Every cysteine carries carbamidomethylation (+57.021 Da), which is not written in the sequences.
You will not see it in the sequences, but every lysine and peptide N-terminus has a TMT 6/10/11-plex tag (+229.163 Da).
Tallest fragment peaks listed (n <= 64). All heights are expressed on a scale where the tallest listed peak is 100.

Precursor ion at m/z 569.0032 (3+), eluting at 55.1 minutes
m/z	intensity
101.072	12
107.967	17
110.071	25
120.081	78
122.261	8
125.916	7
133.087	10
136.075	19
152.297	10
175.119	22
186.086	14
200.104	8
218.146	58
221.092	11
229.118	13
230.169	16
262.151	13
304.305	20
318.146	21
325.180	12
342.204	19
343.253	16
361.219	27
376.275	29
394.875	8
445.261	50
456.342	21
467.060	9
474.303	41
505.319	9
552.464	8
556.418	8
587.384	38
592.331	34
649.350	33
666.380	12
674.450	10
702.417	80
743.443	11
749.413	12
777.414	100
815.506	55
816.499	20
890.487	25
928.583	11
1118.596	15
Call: SQFGQILDILVSR
Estimated confidence: 99%
Calculated mass: 1703.9773 Da; Precursor error: +6.1 ppm; Bonds covered: 11 of 12; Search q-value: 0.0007; Protein: U1 small nuclear ribonucleoprotein A (Snrpa, A0A9K3Y6T2); Specificity: one end was not made by the enzyme
Identified fragments:
| m/z | ion |
|---|---|
| 777.414 | b5 |
| 702.417 | y6 |
| 120.081 | Imm-F |
| 815.506 | y7 |
| 445.261 | b2 |
| 474.303 | y4 |
| 587.384 | y5 |
| 592.331 | b3 |
| 649.350 | b4 |
| 361.219 | y3 |
| 890.487 | b6 |
| 175.119 | y1 |
| 342.204 | internal ILD |
| 230.169 | intact tag |
| 1118.596 | b8 |
| 186.086 | internal GQ |
| 262.151 | y2 |
| 229.118 | internal LD |
| 749.413 | a5 |
| 101.072 | Imm-Q |
| 928.583 | y8 |

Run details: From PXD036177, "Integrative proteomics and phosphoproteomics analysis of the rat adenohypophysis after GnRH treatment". Organism(s): Rattus norvegicus. Recorded for this sample: material: adenohypophysis; multiplexed conditions: negative control and GnRH (gonadorelin) treated. Enzymatic digestion was performed using trypsin. MS/MS on Q Exactive HF, fragmentation by HCD.